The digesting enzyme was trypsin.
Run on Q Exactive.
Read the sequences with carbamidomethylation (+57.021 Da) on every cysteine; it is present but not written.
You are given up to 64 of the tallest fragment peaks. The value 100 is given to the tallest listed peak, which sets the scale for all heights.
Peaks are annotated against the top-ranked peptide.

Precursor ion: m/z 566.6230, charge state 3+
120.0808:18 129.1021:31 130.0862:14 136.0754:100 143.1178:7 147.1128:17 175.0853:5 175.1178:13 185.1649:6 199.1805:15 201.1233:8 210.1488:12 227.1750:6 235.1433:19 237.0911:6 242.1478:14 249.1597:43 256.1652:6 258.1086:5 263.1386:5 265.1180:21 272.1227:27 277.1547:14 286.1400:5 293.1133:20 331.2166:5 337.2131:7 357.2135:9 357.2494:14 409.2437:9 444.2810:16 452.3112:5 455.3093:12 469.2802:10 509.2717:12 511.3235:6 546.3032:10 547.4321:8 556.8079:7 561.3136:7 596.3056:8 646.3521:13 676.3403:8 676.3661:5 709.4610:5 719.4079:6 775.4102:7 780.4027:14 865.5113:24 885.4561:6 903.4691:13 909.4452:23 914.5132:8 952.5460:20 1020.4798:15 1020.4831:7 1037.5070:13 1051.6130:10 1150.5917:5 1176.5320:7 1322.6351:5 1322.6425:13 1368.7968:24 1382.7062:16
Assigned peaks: 147.1128 y1 | 409.2437 y3 | 546.3032 y4 | 780.4027 y6 | 909.4452 y7 | 1037.5070 y8 | 1150.5917 y9 | 1322.6351 y11 | 277.1547 b2 | 129.1021 y1-H2O | 130.0862 y1-NH3 | 676.3403 y5-NH3 | 1020.4798 y8-NH3 | 249.1597 a2 | 272.1227 int VGD | 286.1400 int GDI | 120.0808 Imm-F | 136.0754 Imm-Y
Peptide: IYVGDIQESFHYVK
Confidence: high
Formula: C80H116N18O23; Calculated mass: 1696.8461 Da; Bond coverage: 9 of 13; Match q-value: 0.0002; Order not shown by the fragments: I1-Y2, G4-D5, S9-F10, Y12-V13
Likely also present: YELLQVSPPKADPLK (3+, m/z 566.65): 293.1133 b2 | 357.2494 y3 | 865.5113 y8 | 952.5460 y9 | 1051.6130 y10